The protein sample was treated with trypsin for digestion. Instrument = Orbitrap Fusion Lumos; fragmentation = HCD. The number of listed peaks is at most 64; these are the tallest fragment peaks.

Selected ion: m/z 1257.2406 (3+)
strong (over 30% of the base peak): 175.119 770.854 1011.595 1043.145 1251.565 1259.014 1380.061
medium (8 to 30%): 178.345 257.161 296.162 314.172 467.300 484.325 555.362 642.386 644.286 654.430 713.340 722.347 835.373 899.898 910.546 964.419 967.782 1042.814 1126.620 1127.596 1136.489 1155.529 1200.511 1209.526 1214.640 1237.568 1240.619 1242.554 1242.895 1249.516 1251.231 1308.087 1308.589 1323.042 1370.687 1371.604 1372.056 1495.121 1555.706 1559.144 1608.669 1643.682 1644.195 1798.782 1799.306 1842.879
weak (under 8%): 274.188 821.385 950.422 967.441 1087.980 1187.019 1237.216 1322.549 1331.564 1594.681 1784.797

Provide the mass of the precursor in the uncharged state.
The expression (m/z − 1.00728) × 3 evaluates to 3768.700 Da.

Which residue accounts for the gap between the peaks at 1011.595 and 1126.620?
The residue matching the gap of 115.025 is aspartate (D), residue mass 115.027.

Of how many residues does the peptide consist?
34 residues.

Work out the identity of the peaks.
- 175.119: y1 +R
- 274.188: y2 +V
- 484.325: y4 +PI
- 555.362: y5 +A
- 654.430: y6 +V
- 910.546: y9 +GAQ
- 1011.595: y10 +T
- 1126.620: y11 +D
- 1370.687: y13 +DE
- 1842.879: y18
- 1308.087: y24^2
- 314.172: b3 +(+42.01)-ASI
- 644.286: b6 +SNE
- 1155.529: b10
- 713.340: b12^2 +NR
- 770.854: b13^2 +D
- 835.373: b14^2 +E
- 1798.782: b15 +E
- 899.898: b15^2
- 964.419: b16^2 +E
- 1200.511: b21^2
- 1322.549: b23^2 +DE
- 1380.061: b24^2 +D
- 1643.682: b30^2
- 257.161: y2-NH3
- 467.300: y4-NH3
- 1242.554: y23-NH3^2
- 296.162: b3-H2O
- 1249.516: b22-NH3^2
- 1251.231: precursor-H2O^3
- 1251.565: precursor-NH3^3
- 1308.589: y24^2 iso1
- 1323.042: b23^2 iso1
- 1644.195: b30^2 iso1

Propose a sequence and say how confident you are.
(+42.01)-ASISNEPERENRDEEETGANEDEDTGAQVAPIVR - high

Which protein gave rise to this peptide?
Ran-binding protein 1 homolog b (RANBP1B, Q8RWG8), residues 2 to 35; it is shared, with other genes numbering 2.

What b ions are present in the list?
b3, b6, b10, b12, b13, b14, b15, b16, b21, b23, b24 and b30.

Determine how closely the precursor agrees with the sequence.
Calculation gives m/z 1257.2388, hence an error of +1.4 ppm.

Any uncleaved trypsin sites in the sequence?
missed=2; after R9 and R12.